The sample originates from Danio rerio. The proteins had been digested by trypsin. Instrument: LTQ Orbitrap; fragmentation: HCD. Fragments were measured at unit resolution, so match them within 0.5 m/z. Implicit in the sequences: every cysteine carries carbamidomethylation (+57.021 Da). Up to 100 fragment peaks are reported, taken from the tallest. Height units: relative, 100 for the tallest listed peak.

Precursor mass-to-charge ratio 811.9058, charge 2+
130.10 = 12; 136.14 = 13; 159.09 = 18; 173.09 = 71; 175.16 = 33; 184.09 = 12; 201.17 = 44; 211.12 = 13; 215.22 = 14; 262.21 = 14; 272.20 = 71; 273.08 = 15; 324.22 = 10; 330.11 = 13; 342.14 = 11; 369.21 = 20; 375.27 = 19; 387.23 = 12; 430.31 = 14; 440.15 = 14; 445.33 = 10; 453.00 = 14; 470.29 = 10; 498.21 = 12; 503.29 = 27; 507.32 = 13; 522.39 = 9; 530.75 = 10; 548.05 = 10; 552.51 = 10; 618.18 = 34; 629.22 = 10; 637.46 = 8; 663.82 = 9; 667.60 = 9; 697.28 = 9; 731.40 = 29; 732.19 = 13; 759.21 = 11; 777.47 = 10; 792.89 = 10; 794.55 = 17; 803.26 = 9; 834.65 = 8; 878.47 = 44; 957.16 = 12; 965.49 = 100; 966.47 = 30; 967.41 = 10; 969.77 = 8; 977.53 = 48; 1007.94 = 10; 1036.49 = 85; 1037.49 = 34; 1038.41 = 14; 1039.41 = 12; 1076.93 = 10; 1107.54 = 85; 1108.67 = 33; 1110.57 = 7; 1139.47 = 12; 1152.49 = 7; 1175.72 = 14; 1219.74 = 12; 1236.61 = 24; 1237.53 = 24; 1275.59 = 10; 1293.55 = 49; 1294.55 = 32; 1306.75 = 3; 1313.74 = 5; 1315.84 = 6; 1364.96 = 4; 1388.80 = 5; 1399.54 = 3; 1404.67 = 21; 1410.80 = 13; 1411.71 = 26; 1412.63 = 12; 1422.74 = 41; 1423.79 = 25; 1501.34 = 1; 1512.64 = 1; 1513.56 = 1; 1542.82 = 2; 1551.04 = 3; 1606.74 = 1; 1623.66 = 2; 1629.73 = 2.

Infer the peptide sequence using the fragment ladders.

Since the precursor at m/z 811.9058 has charge 2+, its neutral mass is 1621.797 Da.

Stepping through the y ions from the C-terminus, beginning from water plus a proton (19.018):
y1 175.16: +156.14 = R
y2 262.21: +87.05 = S
y3 375.27: +113.06 = L/I
y4 503.29: +128.02 = K/Q
y5 618.18: +114.89 = D
y6 731.40: +113.22 = L/I
y7 878.47: +147.07 = F
y8 965.49: +87.02 = S
y9 1036.49: +71.00 = A
y10 1107.54: +71.05 = A
y11 1236.61: +129.07 = E
y12 1293.55: +56.94 = G
y13 1422.74: +129.19 = E
Step from the final y ion to the whole peptide (MH+): 200.06 = a gap (could be A + E, or L/I + S, or T + V, in either order)

Reading the b ions from the N-terminus, with a proton (1.007) as the start:
b2 201.17: +200.16 = a gap (could be A + E, or L/I + S, or T + V, in either order)
b3 330.11: +128.94 = E
b4 387.23: +57.12 = G

These steps get as far as [gap 200.16]EGEAASFLD(K/Q)LSR, leaving the gaps open. Any L could be I.

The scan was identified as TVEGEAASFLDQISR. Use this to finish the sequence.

TV weighs 200.116, for the gap of 200.16.
Its calculated mass is 1621.795 Da, and the precursor gives 1621.797.

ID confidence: secure, 99%
Annotation:
| m/z | ion |
|---|---|
| 965.49 | y8 |
| 1036.49 | y9 |
| 1107.54 | y10 |
| 173.09 | a2 |
| 1293.55 | y12 |
| 878.47 | y7 |
| 201.17 | b2 |
| 1422.74 | y13 |
| 618.18 | y5 |
| 1037.49 | y9 iso1 |
| 175.16 | y1 |
| 1108.67 | y10 iso1 |
| 1294.55 | y12 iso1 |
| 966.47 | y8 iso1 |
| 731.40 | y6 |
| 503.29 | y4 |
| 1423.79 | y13 iso1 |
| 1236.61 | y11 |
| 1237.53 | y11 iso1 |
| 1404.67 | y13-H2O |
| 369.21 | b4-H2O |
| 375.27 | y3 |
| 262.21 | y2 |
| 330.11 | b3 |
| 387.23 | b4 |
| 498.21 | b5-H2O |
| 1275.59 | y12-H2O |